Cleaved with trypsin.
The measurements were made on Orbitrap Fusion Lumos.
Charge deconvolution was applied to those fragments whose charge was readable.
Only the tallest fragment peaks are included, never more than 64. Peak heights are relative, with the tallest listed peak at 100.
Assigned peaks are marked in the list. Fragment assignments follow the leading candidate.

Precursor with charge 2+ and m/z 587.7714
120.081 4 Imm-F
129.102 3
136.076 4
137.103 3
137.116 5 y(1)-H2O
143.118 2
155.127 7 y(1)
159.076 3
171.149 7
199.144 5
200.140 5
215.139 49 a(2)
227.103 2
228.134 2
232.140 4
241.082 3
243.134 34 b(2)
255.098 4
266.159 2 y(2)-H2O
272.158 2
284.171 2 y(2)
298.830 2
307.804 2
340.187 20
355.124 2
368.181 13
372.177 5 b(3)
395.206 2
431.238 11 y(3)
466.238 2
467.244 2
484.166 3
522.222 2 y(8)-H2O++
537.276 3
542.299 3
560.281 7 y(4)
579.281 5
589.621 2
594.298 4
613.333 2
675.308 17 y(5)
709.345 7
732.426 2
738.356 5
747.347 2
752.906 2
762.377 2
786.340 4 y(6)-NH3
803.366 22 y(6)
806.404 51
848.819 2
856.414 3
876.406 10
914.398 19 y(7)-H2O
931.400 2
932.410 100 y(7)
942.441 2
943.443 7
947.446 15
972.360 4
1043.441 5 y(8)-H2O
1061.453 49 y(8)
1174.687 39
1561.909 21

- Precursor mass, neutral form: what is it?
  M = (m/z − 1.00728) × 2 = 1173.528 Da.

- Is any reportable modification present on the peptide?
  The answer is yes: a heavy SILAC label on K9.

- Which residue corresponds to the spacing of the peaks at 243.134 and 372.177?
  Gap of 129.043 observed, consistent with residue mass 129.043 for glutamate (E).

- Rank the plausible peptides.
  LEEQDEFEK(+8.01) 99%

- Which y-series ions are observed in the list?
  y1, y2, y3, y4, y5, y6, y7 and y8.

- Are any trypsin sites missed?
  It has none.

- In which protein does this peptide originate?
  Phosphatidylinositol-3-phosphatase SAC1 (SACM1L, Q9NTJ5), residues 424 to 432.

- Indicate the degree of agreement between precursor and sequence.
  That is an error of +0.1 ppm, since the calculated m/z is 587.7713.